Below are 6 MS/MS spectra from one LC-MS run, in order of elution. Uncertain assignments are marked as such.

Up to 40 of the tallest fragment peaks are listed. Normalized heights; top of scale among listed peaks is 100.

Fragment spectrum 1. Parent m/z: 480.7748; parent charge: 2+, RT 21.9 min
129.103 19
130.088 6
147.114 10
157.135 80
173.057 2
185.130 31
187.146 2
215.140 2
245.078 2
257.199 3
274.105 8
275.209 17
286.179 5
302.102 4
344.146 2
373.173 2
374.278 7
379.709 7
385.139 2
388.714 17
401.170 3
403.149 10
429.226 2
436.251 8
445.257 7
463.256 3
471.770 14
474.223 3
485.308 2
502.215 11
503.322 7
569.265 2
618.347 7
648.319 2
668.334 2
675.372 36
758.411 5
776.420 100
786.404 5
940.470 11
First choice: ALTGDEVKK
Estimated confidence: secure
Chemical formula: C41H73N11O15
Theoretical neutral mass: 959.5288 Da
Bond coverage: 8 of 8
Observed mass: 959.535 Da
Marked peaks: 147.114 y1, 275.209 y2, 374.278 y3, 503.322 y4, 618.347 y5, 675.372 y6, 776.420 y7, 388.714 y7++, 445.257 y8++, 185.130 b2, 286.179 b3, 129.103 y1-H2O, 130.088 y1-NH3, 257.199 y2-H2O, 485.308 y4-H2O, 758.411 y7-H2O, 379.709 y7-H2O++, 436.251 y8-H2O++, 569.265 b6-H2O, 668.334 b7-H2O, 157.135 a2, 471.770 precursor-H2O++, 173.057 internal GD, 187.146 internal LT-CO, 215.140 internal LT, 245.078 internal DE, 274.105 internal TGD, 302.102 internal GDE, 344.146 internal DEV, 401.170 internal GDEV, 403.149 internal TGDE

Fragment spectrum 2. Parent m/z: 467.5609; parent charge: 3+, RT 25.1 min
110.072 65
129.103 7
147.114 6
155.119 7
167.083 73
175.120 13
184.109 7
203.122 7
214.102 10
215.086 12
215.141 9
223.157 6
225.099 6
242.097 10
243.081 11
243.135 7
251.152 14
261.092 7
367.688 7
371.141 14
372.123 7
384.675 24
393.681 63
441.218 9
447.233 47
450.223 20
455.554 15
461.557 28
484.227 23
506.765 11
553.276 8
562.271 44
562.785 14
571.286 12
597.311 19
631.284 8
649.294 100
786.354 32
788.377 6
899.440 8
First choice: QMELLHSN[+0.9840]GSQR
Estimated confidence: secure
Chemical formula: C56H93N19O21S
Theoretical neutral mass: 1399.6514 Da
Bond coverage: 7 of 11
Species: Homo sapiens
Observed mass: 1399.661 Da
Marked peaks: 175.120 y1, 447.233 y4, 649.294 y6, 786.354 y7, 393.681 y7++, 899.440 y8, 450.223 y8++, 506.765 y9++, 571.286 y10++, 631.284 y6-H2O, 384.675 y7-H2O++, 441.218 y8-H2O++, 242.097 b2-H2O, 243.081 b2-NH3, 371.141 b3-H2O, 372.123 b3-NH3, 484.227 b4-H2O, 597.311 b5-H2O, 367.688 b6-H2O++, 461.557 precursor-H2O+++, 215.141 internal EL-CO, 223.157 internal LH-CO, 225.099 internal HS, 243.135 internal EL, 251.152 internal LH, 261.092 internal ME, 110.072 H immonium

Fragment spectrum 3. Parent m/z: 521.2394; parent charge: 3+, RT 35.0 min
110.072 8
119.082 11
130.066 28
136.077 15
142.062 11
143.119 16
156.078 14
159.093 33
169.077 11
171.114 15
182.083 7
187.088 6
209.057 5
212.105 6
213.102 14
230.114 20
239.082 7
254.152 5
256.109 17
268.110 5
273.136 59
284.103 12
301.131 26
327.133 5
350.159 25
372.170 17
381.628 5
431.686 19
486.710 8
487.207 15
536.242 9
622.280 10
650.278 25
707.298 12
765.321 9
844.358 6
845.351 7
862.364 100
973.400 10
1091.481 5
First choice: NWAVTQPDNWHGH
Estimated confidence: secure
Chemical formula: C70H92N22O20
Theoretical neutral mass: 1560.6858 Da
Bond coverage: 10 of 12
Species: Homo sapiens
Observed mass: 1560.696 Da
Marked peaks: 156.078 y1, 213.102 y2, 350.159 y3, 536.242 y4, 650.278 y5, 765.321 y6, 862.364 y7, 431.686 y7++, 1091.481 y9, 301.131 b2, 372.170 b3, 844.358 y7-H2O, 973.400 y8-NH3, 486.710 y8-H2O++, 487.207 y8-NH3++, 284.103 b2-NH3, 273.136 a2, 143.119 internal AV-CO, 171.114 internal AV, 212.105 internal TQ-H2O, 230.114 internal TQ, 327.133 internal PDN, 707.298 internal PDNWHG, 110.072 H immonium, 159.093 W immonium

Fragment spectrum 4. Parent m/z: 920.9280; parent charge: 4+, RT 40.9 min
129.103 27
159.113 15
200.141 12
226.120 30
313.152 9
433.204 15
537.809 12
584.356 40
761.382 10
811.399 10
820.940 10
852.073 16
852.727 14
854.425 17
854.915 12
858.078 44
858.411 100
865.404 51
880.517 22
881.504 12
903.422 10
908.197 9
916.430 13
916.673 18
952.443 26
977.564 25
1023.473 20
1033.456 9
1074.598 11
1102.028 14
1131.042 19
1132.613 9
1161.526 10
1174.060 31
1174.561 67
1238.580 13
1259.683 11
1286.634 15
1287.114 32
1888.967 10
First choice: YPYGDGNRSVPQSGPTVRPQEDAWASPGAYGMGGR
Estimated confidence: uncertain
Observed mass: 3679.683 Da
Marked peaks: 865.404 y9, 433.204 y9++, 952.443 y10, 1023.473 y11, 1102.028 y21++, 1174.060 y23++, 858.078 y25+++, 916.430 precursor-H2O++++, 916.673 precursor-NH3++++, 226.120 internal PGA, 313.152 internal PQS, 858.411 y25+++ isotope, 1174.561 y23++ isotope

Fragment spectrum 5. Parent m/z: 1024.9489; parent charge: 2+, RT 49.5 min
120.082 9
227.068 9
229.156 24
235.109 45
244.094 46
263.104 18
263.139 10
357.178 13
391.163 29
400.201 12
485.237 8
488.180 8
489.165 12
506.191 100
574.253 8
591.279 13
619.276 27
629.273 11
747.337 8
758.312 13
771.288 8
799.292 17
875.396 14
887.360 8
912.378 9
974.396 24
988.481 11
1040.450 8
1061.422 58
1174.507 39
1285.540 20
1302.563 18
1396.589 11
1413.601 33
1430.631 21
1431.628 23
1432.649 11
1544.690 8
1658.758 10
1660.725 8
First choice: DFQDIQQLSSEENDHPF
Estimated confidence: secure
Chemical formula: C88H125N23O34
Theoretical neutral mass: 2047.8759 Da
Bond coverage: 13 of 16
Species: Homo sapiens
Observed mass: 2047.883 Da
Marked peaks: 263.139 y2, 400.201 y3, 629.273 y5, 758.312 y6, 887.360 y7, 974.396 y8, 1061.422 y9, 1174.507 y10, 1302.563 y11, 1430.631 y12, 1658.758 y14, 263.104 b2, 391.163 b3, 506.191 b4, 619.276 b5, 747.337 b6, 875.396 b7, 988.481 b8, 1285.540 y11-NH3, 1413.601 y12-NH3, 488.180 b4-H2O, 489.165 b4-NH3, 235.109 a2, 591.279 a5, 244.094 internal QD, 357.178 internal QDI, 485.237 internal QDIQ, 120.082 F immonium, 1431.628 y12 isotope

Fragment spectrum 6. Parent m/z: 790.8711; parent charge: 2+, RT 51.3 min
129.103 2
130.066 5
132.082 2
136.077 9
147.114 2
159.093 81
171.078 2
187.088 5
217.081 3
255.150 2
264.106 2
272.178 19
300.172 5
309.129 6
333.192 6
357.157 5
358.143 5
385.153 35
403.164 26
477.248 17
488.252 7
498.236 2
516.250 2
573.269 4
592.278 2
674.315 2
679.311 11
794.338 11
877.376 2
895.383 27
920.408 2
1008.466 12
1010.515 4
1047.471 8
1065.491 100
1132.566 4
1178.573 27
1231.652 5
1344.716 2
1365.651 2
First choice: N[+0.9840]TWIGLTDSDGSWK
Estimated confidence: secure
Chemical formula: C70H101N17O25
Theoretical neutral mass: 1579.7155 Da
Bond coverage: 11 of 13
Species: Homo sapiens
Observed mass: 1579.728 Da
Marked peaks: 147.114 y1, 333.192 y2, 477.248 y4, 592.278 y5, 679.311 y6, 794.338 y7, 895.383 y8, 1008.466 y9, 1065.491 y10, 1178.573 y11, 217.081 b2, 403.164 b3, 516.250 b4, 573.269 b5, 129.103 y1-H2O, 877.376 y8-H2O, 1047.471 y10-H2O, 674.315 y12-NH3++, 385.153 b3-H2O, 498.236 b4-H2O, 488.252 a4, 272.178 internal WI-CO, 300.172 internal WI, 159.093 W immonium

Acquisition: The origin of the sample is Homo sapiens. These are HCD spectra.